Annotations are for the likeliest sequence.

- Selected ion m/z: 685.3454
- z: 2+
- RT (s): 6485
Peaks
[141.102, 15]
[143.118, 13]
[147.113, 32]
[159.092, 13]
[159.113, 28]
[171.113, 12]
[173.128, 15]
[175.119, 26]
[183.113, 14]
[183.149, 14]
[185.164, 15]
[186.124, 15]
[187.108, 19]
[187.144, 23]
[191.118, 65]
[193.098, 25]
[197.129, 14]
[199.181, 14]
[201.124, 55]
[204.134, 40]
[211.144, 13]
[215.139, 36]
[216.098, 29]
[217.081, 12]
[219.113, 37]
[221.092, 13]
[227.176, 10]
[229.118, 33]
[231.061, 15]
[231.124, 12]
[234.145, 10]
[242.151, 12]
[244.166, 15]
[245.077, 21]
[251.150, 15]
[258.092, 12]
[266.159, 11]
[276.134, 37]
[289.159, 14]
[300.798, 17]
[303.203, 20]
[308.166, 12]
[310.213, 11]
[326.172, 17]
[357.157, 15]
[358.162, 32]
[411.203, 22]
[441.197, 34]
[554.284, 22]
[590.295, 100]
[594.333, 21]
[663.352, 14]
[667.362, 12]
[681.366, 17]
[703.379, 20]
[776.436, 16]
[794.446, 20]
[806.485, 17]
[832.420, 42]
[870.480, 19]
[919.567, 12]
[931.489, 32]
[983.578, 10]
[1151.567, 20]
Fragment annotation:
147.113 → y(1)+ +K
234.145 → y(2)+ +S
590.295 → y(5)+ +PC(+57.02)V
703.379 → y(6)+ +I
832.420 → y(7)+ +E
931.489 → y(8)+ +V
1151.567 → y(10)+ +GY
219.113 → b(2)+ +AF
276.134 → b(3)+ +G
191.118 → a(2)+
357.157 → internal-PC(+57.02)V
Top candidate: AFGYVEIPC(+57.02)VSK, 0.99
Mods: carbamidomethylation on C9
Molecular formula: C63H96N14O18S
Precursor mass error: +1.1 ppm
Explained intensity: 29%
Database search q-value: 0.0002
From protein: Phosphopantothenoylcysteine decarboxylase (Ppcdc, A0A8I6A6H7)
Location: 215-226
Species: Rattus norvegicus
Neutral mass: 1368.676 Da
Residues whose order the peaks leave open: A1-F2, P8-V10

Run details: The sample analysed here came from Rattus norvegicus. Experimental condition: strain: Sprague-Dawley; material: liver; treatment: none (standard diet alone); dose: 0 mg/kg body weight; medium: standard diet; time: 12 weeks. The protease used was trypsin. The fragmentation method was HCD, and the measurements were made on Q Exactive.